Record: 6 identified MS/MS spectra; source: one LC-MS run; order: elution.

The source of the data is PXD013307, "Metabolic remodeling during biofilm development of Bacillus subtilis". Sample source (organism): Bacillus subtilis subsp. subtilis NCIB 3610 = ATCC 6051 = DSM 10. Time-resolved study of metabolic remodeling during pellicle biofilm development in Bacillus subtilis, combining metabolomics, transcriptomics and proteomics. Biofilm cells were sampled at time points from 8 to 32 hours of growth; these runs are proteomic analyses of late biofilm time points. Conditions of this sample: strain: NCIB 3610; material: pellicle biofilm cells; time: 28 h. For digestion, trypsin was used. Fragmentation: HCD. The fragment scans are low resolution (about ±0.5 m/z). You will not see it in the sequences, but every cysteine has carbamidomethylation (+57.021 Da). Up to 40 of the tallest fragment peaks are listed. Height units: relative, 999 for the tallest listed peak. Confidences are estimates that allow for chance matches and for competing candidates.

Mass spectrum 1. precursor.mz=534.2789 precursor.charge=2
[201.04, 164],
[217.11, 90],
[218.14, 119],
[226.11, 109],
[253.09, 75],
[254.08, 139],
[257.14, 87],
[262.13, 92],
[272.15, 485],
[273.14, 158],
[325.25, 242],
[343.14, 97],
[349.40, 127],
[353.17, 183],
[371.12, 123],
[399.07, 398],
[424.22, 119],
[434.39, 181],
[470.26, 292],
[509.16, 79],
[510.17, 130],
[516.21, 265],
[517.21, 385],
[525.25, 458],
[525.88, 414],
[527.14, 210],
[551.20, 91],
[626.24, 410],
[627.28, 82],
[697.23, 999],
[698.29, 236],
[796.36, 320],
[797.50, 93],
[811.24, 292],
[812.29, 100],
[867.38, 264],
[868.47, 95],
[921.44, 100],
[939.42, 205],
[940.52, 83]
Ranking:
* EAAVAVQHDK 0.99
Modifications: none; Chemical formula: C45H74N14O16; Theoretical neutral mass: 1066.5407 Da; Precursor mass error: +2.4 ppm
Peaks accounted for: b2 (201.04) | b3-H2O (254.08) | y2 (262.13) | b3 (272.15) | a4 (343.14) | y6++ (349.40) | b4-H2O (353.17) | b4 (371.12) | y3 (399.07) | b5-H2O (424.22) | y8++ (434.39) | y4-H2O (509.16) | y4-NH3 (510.17) | prec-H2O++ (525.25) | y4 (527.14) | y5 (626.24) | y5 13C (627.28) | y6 (697.23) | y6 13C (698.29) | y7 (796.36) | y7 13C (797.50) | y8 (867.38) | y8 13C (868.47) | b9 or y9-NH3 (921.44)

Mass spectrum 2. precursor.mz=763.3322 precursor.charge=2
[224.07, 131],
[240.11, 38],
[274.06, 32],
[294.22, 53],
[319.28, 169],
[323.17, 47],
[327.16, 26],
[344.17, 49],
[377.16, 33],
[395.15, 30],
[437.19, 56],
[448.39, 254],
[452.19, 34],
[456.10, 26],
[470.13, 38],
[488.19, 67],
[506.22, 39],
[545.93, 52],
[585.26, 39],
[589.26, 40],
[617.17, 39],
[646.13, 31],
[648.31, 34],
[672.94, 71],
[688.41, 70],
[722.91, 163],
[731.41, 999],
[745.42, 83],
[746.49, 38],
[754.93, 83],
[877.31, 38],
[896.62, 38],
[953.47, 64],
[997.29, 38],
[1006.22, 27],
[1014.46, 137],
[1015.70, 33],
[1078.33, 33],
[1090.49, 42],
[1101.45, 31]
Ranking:
* RGLEEM[Oxidation]CADSWR 0.90
Modifications: oxidation on M6; Chemical formula: C61H96N20O22S2; Theoretical neutral mass: 1524.6449 Da; Precursor mass error: +3.2 ppm
Peaks accounted for: b3 (327.16) | y2-NH3 (344.17) | y3 (448.39) | b4 (456.10) | b5 (585.26) | b9 (1078.33)

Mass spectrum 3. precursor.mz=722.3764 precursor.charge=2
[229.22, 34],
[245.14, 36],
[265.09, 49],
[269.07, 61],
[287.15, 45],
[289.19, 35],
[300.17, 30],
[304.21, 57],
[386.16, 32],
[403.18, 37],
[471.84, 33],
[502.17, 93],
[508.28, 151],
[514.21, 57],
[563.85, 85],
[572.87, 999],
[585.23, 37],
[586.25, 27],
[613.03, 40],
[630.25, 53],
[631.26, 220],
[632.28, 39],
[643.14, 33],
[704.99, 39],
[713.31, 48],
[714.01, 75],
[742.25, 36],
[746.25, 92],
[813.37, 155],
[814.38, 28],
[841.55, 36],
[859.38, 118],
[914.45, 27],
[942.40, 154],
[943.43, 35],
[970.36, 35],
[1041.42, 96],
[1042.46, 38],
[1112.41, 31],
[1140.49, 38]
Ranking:
* IADERLDEVVER 0.99
Modifications: none; Chemical formula: C60H102N18O23; Theoretical neutral mass: 1442.7365 Da; Precursor mass error: +1.2 ppm
Peaks accounted for: y2-NH3 (287.15) | b3 (300.17) | y2 (304.21) | y3-NH3 (386.16) | y3 (403.18) | y4 (502.17) | y8++ (508.28) | y9-H2O++ (563.85) | y9++ (572.87) | b5 (585.23) | y10++ (630.25) | y5 (631.26) | y5 13C (632.28) | prec-H2O++ (713.31) | y6 (746.25) | b7 (813.37) | b7 13C (814.38) | y7 (859.38) | a8 (914.45) | b8 (942.40) | b8 13C (943.43) | b9 (1041.42) | b9 13C (1042.46) | b10 (1140.49)

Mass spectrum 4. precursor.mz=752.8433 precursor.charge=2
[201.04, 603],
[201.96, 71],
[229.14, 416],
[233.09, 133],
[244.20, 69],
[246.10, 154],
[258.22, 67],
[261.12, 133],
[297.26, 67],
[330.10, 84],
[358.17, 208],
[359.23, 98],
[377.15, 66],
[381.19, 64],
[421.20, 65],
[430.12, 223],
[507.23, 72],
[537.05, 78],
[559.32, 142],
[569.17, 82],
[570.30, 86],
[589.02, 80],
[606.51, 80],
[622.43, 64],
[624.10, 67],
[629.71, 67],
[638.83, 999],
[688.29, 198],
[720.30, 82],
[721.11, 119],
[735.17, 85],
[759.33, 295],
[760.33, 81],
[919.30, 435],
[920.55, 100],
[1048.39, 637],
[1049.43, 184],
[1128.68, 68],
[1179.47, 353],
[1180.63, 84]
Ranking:
* VEPMECAEEAALR 0.99
Modifications: only the fixed ones; Chemical formula: C61H101N17O23S2; Theoretical neutral mass: 1503.6698 Da; Precursor mass error: +1.5 ppm
Peaks accounted for: a2 (201.04) | b2 (229.14) | y4 (430.12) | y5 (559.32) | b5-NH3 (569.17) | y11-H2O++ (629.71) | y11++ (638.83) | y6 (688.29) | y7 (759.33) | y7 13C (760.33) | y8 (919.30) | y9 (1048.39) | y9 13C (1049.43) | y10 (1179.47) | y10 13C (1180.63)

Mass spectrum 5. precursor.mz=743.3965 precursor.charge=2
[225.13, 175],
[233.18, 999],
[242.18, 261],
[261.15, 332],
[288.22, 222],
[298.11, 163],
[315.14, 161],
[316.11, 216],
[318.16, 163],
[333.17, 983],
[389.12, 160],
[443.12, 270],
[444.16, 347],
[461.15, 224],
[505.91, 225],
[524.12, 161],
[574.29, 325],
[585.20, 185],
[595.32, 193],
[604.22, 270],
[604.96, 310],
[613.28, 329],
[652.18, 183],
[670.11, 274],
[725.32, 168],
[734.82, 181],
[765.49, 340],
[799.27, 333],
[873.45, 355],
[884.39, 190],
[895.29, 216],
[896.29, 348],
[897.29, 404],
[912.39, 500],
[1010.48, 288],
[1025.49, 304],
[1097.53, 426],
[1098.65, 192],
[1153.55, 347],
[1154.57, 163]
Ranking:
* FLQSHEGILQWK 0.99
Modifications: none; Chemical formula: C70H104N18O18; Theoretical neutral mass: 1484.7776 Da; Precursor mass error: +0.6 ppm
Peaks accounted for: a2 (233.18) | b2 (261.15) | y2-H2O (315.14) | y2-NH3 (316.11) | y2 (333.17) | b3 (389.12) | y3-H2O (443.12) | y3-NH3 (444.16) | y3 (461.15) | y8++ (505.91) | y4 (574.29) | a5 (585.20) | b5-H2O (595.32) | b5 (613.28) | b6-NH3 (725.32) | b7 (799.27) | y7 (873.45) | a8 (884.39) | b8 (912.39) | y8 (1010.48) | b9 (1025.49) | y9 (1097.53) | y9 13C (1098.65) | b10 (1153.55) | b10 13C (1154.57)

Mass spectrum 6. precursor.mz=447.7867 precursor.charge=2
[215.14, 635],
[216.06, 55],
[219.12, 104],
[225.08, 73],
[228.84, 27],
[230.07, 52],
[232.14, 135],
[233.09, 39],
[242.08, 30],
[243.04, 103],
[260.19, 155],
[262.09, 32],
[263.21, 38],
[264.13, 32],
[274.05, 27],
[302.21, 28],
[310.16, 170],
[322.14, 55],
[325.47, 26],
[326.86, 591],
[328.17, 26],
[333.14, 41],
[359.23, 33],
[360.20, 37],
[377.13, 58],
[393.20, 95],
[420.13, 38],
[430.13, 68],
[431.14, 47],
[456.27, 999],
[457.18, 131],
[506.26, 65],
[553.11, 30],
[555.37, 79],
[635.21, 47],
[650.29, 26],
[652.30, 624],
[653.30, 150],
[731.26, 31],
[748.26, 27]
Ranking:
* ELPVPVLK 0.99
Modifications: none; Chemical formula: C43H75N9O11; Theoretical neutral mass: 893.5586 Da; Precursor mass error: +0.3 ppm
Peaks accounted for: a2 (215.14) | b2-H2O (225.08) | y2-H2O (242.08) | b2 (243.04) | y2 (260.19) | b3-H2O (322.14) | y6++ (326.86) | y3 (359.23) | y4 (456.27) | y4 13C (457.18) | y5 (555.37) | y6 (652.30) | y6 13C (653.30)